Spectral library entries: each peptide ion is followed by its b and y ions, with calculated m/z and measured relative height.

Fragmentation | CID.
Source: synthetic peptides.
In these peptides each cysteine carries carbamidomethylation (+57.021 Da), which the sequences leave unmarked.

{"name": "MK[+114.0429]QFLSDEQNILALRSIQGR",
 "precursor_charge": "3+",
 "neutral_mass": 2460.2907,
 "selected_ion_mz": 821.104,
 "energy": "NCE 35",
 "peaks": [[374.186, 210, "b2+"], [381.702, 20, "b5++"], [415.254, 20, "y7++"], [450.772, 60, "y8++"], [502.244, 240, "b3+"], [507.314, 60, "y9++"], [560.315, 30, "y5+"], [563.856, 20, "y10++"], [620.878, 60, "y11++"], [649.313, 150, "b4+"], [668.304, 20, "b10++"], [684.907, 130, "y12++"], [716.416, 120, "y6+"], [749.428, 480, "y13++"], [762.397, 240, "b5+"], [781.388, 40, "b12++"], [806.942, 330, "y14++"], [829.500, 20, "y7+"], [849.429, 50, "b6+"], [850.458, 889, "y15++"], [873.448, 40, "b14++"], [900.537, 10, "y8+"], [907.000, 549, "y16++"], [951.499, 30, "b15++"], [964.456, 60, "b7+"], [980.534, 679, "y17++"], [1013.621, 50, "y9+"], [1044.563, 999, "y18++"], [1051.557, 10, "b17++"], [1093.498, 30, "b8+"], [1126.705, 20, "y10+"], [1144.097, 10, "b19++"], [1165.632, 50, "y19++"]]}

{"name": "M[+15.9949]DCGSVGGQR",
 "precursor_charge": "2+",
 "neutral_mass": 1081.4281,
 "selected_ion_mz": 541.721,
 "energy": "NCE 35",
 "peaks": [[175.119, 173, "y1+"], [263.070, 173, "b2+"], [303.178, 250, "y2+"], [360.199, 269, "y3+"], [410.690, 192, "y8++"], [417.220, 999, "y4+"], [423.100, 250, "b3+"], [480.122, 192, "b4+"], [516.289, 288, "y5+"], [567.154, 58, "b5+"], [603.321, 250, "y6+"], [660.342, 557, "y7+"], [666.222, 230, "b6+"], [723.244, 115, "b7+"], [780.265, 58, "b8+"], [820.373, 519, "y8+"], [908.324, 96, "b9+"], [935.400, 135, "y9+"]]}

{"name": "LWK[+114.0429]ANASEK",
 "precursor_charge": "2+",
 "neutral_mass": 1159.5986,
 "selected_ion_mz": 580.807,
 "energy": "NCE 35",
 "peaks": [[276.155, 20, "y2+"], [300.171, 240, "b2+"], [363.187, 90, "y3+"], [364.198, 10, "b5++"], [431.225, 200, "y7++"], [434.225, 60, "y4+"], [507.754, 20, "b8++"], [524.265, 839, "y8++"], [542.309, 500, "b3+"], [548.267, 190, "y5+"], [613.346, 80, "b4+"], [619.305, 859, "y6+"], [727.389, 30, "b5+"], [798.426, 60, "b6+"], [861.442, 999, "y7+"], [885.458, 20, "b7+"], [1014.500, 50, "b8+"], [1047.522, 20, "y8+"]]}

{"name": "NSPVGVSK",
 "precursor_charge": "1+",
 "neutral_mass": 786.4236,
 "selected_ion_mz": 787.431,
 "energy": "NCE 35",
 "peaks": [[234.145, 20, "y2+"], [333.213, 40, "y3+"], [390.235, 250, "y4+"], [398.203, 30, "b4+"], [455.225, 30, "b5+"], [489.303, 50, "y5+"], [554.293, 230, "b6+"], [586.356, 999, "y6+"], [641.325, 110, "b7+"], [673.388, 120, "y7+"]]}

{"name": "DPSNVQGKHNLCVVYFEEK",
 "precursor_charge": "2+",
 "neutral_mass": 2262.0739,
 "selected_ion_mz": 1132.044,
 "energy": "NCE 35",
 "peaks": [[552.266, 20, "y4+"], [641.289, 10, "b6+"], [715.330, 50, "y5+"], [814.398, 30, "y6+"], [913.467, 10, "y7+"], [982.488, 30, "y16++"], [994.470, 30, "b17++"], [1026.004, 80, "y17++"], [1058.991, 20, "b18++"], [1073.497, 20, "y8+"], [1074.531, 999, "y18++"], [1077.507, 10, "b10+"], [1186.581, 10, "y9+"], [1300.624, 30, "y10+"], [1437.683, 60, "y11+"], [1449.690, 10, "b13+"], [1548.759, 20, "b14+"], [1622.800, 20, "y13+"]]}

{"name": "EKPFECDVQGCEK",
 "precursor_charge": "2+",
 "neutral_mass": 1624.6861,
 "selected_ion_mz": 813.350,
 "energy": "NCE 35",
 "peaks": [[258.145, 10, "b2+"], [493.208, 90, "y4+"], [502.266, 10, "b4+"], [595.761, 10, "b10++"], [621.266, 60, "y5+"], [631.309, 30, "b5+"], [675.776, 30, "b11++"], [684.782, 999, "y11++"], [720.334, 130, "y6+"], [740.298, 10, "b12++"], [748.829, 120, "y12++"], [791.339, 20, "b6+"], [835.361, 50, "y7+"], [906.366, 50, "b7+"], [995.392, 150, "y8+"], [1005.435, 20, "b8+"], [1124.435, 120, "y9+"], [1133.493, 30, "b9+"], [1271.503, 30, "y10+"], [1350.545, 20, "b11+"], [1368.556, 430, "y11+"], [1479.588, 20, "b12+"]]}